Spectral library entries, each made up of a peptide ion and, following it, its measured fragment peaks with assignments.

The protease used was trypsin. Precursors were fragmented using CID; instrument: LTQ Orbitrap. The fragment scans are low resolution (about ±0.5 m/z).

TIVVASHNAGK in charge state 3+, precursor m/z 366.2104
187.2: 21 a2 or y2-NH3, 188.3: 2, 215.0: 13 b2, 258.1: 2, 342.8: 3 y7++, 354.6: 3 b7++, 356.6: 2, 357.5: 2
360.4: 1, 392.5: 8 y8++, 432.7: 2, 441.7: 100 y9++, 442.4: 23, 443.3: 1, 484.6: 2, 487.8: 1
498.5: 2, 501.5: 1, 515.5: 1, 684.4: 3 y7
Conf.: secure

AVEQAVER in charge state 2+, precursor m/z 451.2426
143.1: 10 a2, 171.1: 16 b2, 175.2: 7 y1, 197.2: 2, 198.5: 1, 199.2: 16, 200.1: 2, 227.2: 15
232.3: 7, 240.2: 4, 258.1: 5, 286.2: 2, 300.0: 5, 301.4: 2, 304.2: 29 y2, 311.3: 3
313.3: 4, 331.0: 5, 356.2: 3, 357.5: 10, 361.3: 10, 362.3: 2, 366.3: 20 y6++, 366.9: 2
382.3: 3, 383.5: 2, 385.8: 7, 386.6: 2, 387.4: 6, 394.8: 4, 403.3: 16 y3, 404.4: 3 y3 isotope
407.4: 2, 408.4: 7, 409.2: 2, 410.2: 10 b4-H2O, 415.8: 2, 416.6: 2, 420.1: 5, 421.0: 2
425.3: 1, 428.4: 8 b4, 429.4: 11, 430.4: 5, 431.4: 3, 432.5: 4, 433.6: 9, 434.5: 3
439.1: 4, 440.0: 2, 442.3: 27 parent-H2O++, 443.0: 37, 444.5: 9, 474.3: 21 y4, 475.3: 4 y4 isotope, 482.3: 2 b5-NH3
489.4: 2, 494.0: 2, 499.4: 9 b5, 500.3: 3 b5 isotope, 513.1: 1, 524.5: 3, 539.1: 4, 541.3: 2
542.5: 2, 543.8: 4, 546.3: 14, 547.3: 3, 568.1: 2, 581.4: 2, 587.0: 1, 590.3: 2
593.3: 3, 598.4: 7 b6, 599.4: 2 b6 isotope, 602.0: 5, 602.6: 30, 611.9: 21, 612.6: 12, 614.6: 1
643.5: 2, 657.3: 7, 658.4: 2, 659.7: 2, 660.5: 7, 670.5: 2, 671.3: 2, 675.3: 100
676.5: 18, 696.6: 2, 710.3: 3, 711.5: 1, 713.6: 4, 714.5: 3, 727.4: 9 b7, 728.5: 2 b7 isotope
731.5: 66 y6, 732.5: 13 y6 isotope, 788.5: 5, 789.5: 2
Conf.: secure

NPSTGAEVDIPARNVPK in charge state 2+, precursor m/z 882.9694
293.0: 5, 364.2: 6, 439.4: 5, 478.4: 5, 484.7: 6, 486.5: 5, 492.0: 7, 505.3: 6 y9++
510.5: 5, 511.4: 6 b6-NH3, 525.2: 5, 528.2: 6 b6, 529.4: 8, 538.5: 17, 543.5: 6, 555.1: 5
573.5: 8, 613.5: 10 y5, 621.5: 4, 623.5: 10, 639.4: 11 b7-H2O, 640.3: 7, 642.4: 9, 651.4: 9
653.6: 21, 657.2: 13 b7, 660.4: 5, 669.9: 5, 683.9: 5, 694.6: 6, 704.9: 21, 705.6: 4
721.3: 4, 725.1: 14 y14-H2O++, 734.0: 18 y14++, 734.7: 9, 739.5: 14, 743.9: 6, 752.7: 8, 753.5: 10
754.3: 6, 756.5: 16 b8, 757.5: 10 b8 isotope, 759.5: 6, 760.9: 9, 761.6: 26 b15++, 763.6: 8 y7-H2O, 764.6: 6
765.5: 5, 766.7: 18, 768.7: 12 y15-H2O++, 777.7: 86 y15++, 781.5: 100 y7, 782.6: 32 y7 isotope, 801.6: 7, 817.0: 14
819.5: 5, 825.9: 15 y16++, 826.6: 20, 835.5: 4, 836.4: 7, 837.5: 4, 848.1: 6, 853.3: 24 b9-H2O
854.2: 14 b9-H2O isotope, 855.8: 10, 856.7: 10, 860.7: 5, 862.1: 11, 865.4: 36, 866.2: 16, 871.5: 25 b9
894.9: 34 y8, 895.8: 18 y8 isotope, 939.7: 4, 948.5: 7, 966.6: 6 b10-H2O, 967.3: 4 b10-NH3, 984.5: 14 b10, 985.5: 5 b10 isotope
1009.7: 34 y9, 1038.4: 4, 1052.1: 4, 1108.7: 33 y10, 1109.6: 7 y10 isotope, 1137.9: 4, 1237.7: 18 y11, 1238.8: 8 y11 isotope
1309.5: 7, 1310.5: 13, 1311.7: 5, 1365.7: 14 y13, 1366.7: 6 y13 isotope, 1407.7: 6, 1466.8: 5 y14, 1468.1: 5
1493.9: 8 a15, 1504.7: 7 b15-NH3, 1521.7: 59 b15, 1522.8: 62 b15 isotope
Conf.: secure

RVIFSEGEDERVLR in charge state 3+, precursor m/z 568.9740
175.1: 5 y1, 209.2: 2, 211.1: 2, 237.3: 2, 269.2: 1, 272.4: 19 y4++, 286.1: 2, 288.3: 5 y2
298.1: 2, 327.9: 25, 329.0: 1, 337.0: 100 y5++, 338.0: 2, 341.4: 2, 342.2: 2, 350.3: 1
369.3: 3, 385.4: 3, 386.4: 1, 387.5: 6 y3, 388.4: 1 y3 isotope, 394.3: 11 y6++, 395.0: 3, 470.6: 2
471.4: 2, 478.9: 2, 480.4: 2, 484.3: 2, 487.5: 46 y8++, 488.5: 2, 498.4: 6 b4-H2O, 499.6: 1 b4-H2O isotope
508.3: 3, 509.3: 2, 515.5: 1, 516.4: 4 b4, 517.4: 2 b4 isotope, 526.5: 3, 537.2: 2, 539.4: 1
543.4: 2, 548.5: 2, 551.2: 4, 551.9: 1, 552.8: 2, 553.8: 3, 556.8: 3, 557.7: 3
559.7: 3, 560.6: 2, 585.6: 2, 586.6: 2, 595.6: 2, 602.9: 1, 603.6: 3 b5, 628.4: 2
655.6: 2, 660.2: 7, 669.0: 3 y11++, 672.6: 1, 687.4: 1, 695.4: 1, 704.7: 3, 706.4: 1
709.6: 7 b12++, 715.5: 2, 725.5: 6 y12++, 726.2: 4, 727.5: 2, 731.9: 2, 732.5: 13 b6, 733.6: 7 b6 isotope
752.2: 8, 753.2: 3, 757.4: 2, 758.4: 2, 766.0: 10 b13++ or y13-H2O++, 766.7: 8, 770.5: 3 y6-NH3, 771.3: 3
774.9: 9 y13++, 775.6: 11, 789.6: 2 b7, 790.6: 1 b7 isotope, 815.0: 2, 823.8: 10, 824.7: 2, 899.5: 3
900.5: 7 b8-H2O, 901.5: 3 b8-H2O isotope, 918.6: 4 b8, 919.6: 3 b8 isotope, 1015.5: 2, 1016.4: 5, 1017.4: 3, 1033.6: 41 b9
1034.6: 21 b9 isotope, 1035.6: 4, 1162.4: 2, 1163.7: 1
Conf.: secure

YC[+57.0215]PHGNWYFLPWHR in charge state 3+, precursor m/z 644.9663
298.3: 5 y4++, 307.1: 3, 312.3: 1, 324.2: 8 b2, 354.8: 2 y5++, 498.3: 2 y3, 523.2: 2, 525.9: 3
531.6: 5, 537.7: 4, 559.8: 1, 574.3: 2, 580.1: 3, 588.5: 3, 591.1: 2, 595.5: 36 y4
596.6: 8 y4 isotope, 599.5: 4, 604.9: 5, 613.5: 4 b9++, 656.0: 3, 661.2: 2, 662.0: 2, 670.2: 2 b10++
688.7: 2 y10++, 689.4: 1, 708.5: 5 y5, 755.4: 1, 756.9: 2, 762.2: 9, 796.7: 18 y12-H2O++ or y12-NH3++, 797.6: 2
805.8: 100 y12++, 806.6: 6, 853.8: 2, 855.6: 6 y6, 856.6: 2 y6 isotope, 874.4: 1, 880.1: 2 b13++, 902.3: 1
915.4: 2 b7, 1015.5: 2, 1062.5: 1, 1078.4: 2, 1175.5: 1, 1225.5: 2 b9, 1338.6: 2 b10, 1375.8: 1 y10
1376.8: 1 y10 isotope
Conf.: secure

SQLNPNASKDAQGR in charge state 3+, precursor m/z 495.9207
175.2: 5 y1, 181.1: 1, 215.8: 15 b2 or y4++, 216.8: 1, 258.3: 3, 273.4: 5, 274.4: 2, 280.3: 1
284.1: 1, 286.2: 2, 304.1: 1, 329.2: 2 b3, 370.7: 3, 378.3: 2, 380.0: 3, 381.2: 5
388.6: 6, 394.4: 2, 399.0: 2, 400.2: 1, 408.7: 1, 409.5: 2, 413.4: 3, 416.7: 1
417.6: 1, 420.9: 1, 422.3: 2, 428.0: 2, 429.7: 2, 430.4: 12, 431.3: 7, 438.6: 10
439.4: 1, 441.6: 1, 446.8: 2, 453.4: 2, 456.5: 2, 460.1: 4, 461.1: 2, 464.4: 2
466.2: 2, 468.3: 1, 469.6: 2, 473.2: 5, 474.2: 6, 475.3: 2, 477.6: 2, 478.5: 7
484.3: 16, 485.0: 3, 486.7: 39, 487.5: 9, 522.5: 15 y10++, 524.3: 2, 527.3: 1, 532.2: 1
542.6: 2, 546.4: 2, 560.4: 5, 561.5: 2, 564.4: 1, 570.6: 1, 572.3: 1, 579.4: 24 y11++
580.3: 2, 587.4: 1, 592.0: 1, 592.8: 3, 623.5: 2, 627.1: 1, 635.8: 100 y12++, 636.6: 2
643.0: 3, 655.9: 1, 657.2: 3, 658.4: 2, 660.5: 1, 663.9: 2, 667.5: 2, 687.3: 2
691.4: 2, 699.9: 1, 715.2: 2, 716.5: 2, 717.4: 1, 734.4: 2, 741.3: 2, 742.5: 1
758.6: 4, 759.6: 2, 773.5: 2, 775.3: 1, 787.5: 1, 815.5: 4, 816.7: 2, 832.0: 1
833.4: 1, 834.5: 2, 862.7: 1, 930.7: 1
Conf.: secure